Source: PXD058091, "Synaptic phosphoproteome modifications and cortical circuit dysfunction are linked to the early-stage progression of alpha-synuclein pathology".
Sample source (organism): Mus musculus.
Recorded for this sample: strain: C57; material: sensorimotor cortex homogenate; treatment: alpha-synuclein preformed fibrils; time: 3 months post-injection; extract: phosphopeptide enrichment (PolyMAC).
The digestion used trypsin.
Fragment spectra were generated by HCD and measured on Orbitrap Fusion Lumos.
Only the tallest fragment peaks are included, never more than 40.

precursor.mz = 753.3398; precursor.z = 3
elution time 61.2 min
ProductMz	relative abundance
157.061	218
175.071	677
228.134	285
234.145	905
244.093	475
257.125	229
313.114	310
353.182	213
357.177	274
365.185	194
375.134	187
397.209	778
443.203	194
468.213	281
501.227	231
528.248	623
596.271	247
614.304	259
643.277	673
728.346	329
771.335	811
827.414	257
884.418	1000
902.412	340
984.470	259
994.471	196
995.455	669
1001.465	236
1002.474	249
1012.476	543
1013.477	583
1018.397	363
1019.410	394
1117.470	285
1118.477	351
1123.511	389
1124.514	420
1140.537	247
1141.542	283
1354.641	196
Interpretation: GERDSGLQM[Oxidation]QQQHPMSAGER (prob. 0.60) or anything else (prob. 0.40)
Observed mass: 2256.998 Da
Peak assignments: y8+ (884.418), y9-H2O+ (994.471), y9-NH3+ (995.455), y9+ (1012.476), y9+ isotope (1013.477), b10+ (1118.477), y10-NH3+ (1123.511), y10-NH3+ isotope (1124.514), y10+ (1140.537), y10+ isotope (1141.542)